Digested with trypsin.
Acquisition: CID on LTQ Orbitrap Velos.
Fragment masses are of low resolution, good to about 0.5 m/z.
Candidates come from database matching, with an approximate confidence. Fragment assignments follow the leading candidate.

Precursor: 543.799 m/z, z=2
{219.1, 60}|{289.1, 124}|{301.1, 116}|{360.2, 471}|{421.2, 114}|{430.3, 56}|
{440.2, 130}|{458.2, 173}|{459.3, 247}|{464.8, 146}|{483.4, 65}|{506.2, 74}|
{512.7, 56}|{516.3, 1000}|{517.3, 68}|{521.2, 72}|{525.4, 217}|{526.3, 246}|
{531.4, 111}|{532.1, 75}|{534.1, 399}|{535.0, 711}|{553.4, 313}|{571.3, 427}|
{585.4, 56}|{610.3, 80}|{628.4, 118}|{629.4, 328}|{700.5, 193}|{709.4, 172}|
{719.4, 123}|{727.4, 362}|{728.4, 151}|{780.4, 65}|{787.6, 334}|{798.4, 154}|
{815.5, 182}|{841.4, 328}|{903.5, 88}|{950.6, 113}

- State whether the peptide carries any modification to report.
  No.

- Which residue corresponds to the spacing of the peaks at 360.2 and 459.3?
  Gap 99.1: valine (V), residue mass 99.1.

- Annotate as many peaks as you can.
  * 516.3 = y5
* 535.0 = precursor-H2O²⁺
* 360.2 = y3
* 571.3 = b6
* 727.4 = b8
* 629.4 = y6
* 553.4 = b6-H2O
* 459.3 = y4
* 700.5 = y7
* 815.5 = y8
* 458.2 = b5
* 709.4 = b8-H2O
* 798.4 = b9
* 728.4 = b8 M+1
* 464.8 = y9²⁺
* 440.2 = b5-H2O
* 289.1 = y2
* 628.4 = b7
* 610.3 = b7-H2O
* 506.2 = y10-H2O²⁺
* 517.3 = y5 M+1
* 780.4 = b9-H2O
* 430.3 = a5

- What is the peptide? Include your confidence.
  GTLDALGVANR (99%)

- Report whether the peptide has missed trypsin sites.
  None present.

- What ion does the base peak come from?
  m/z 516.3 corresponds to y5, i.e. the last 5 residues (GVANR), charge 1+.

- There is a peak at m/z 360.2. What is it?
  m/z 360.2 represents y3, namely the last 3 residues (ANR), charge 1+.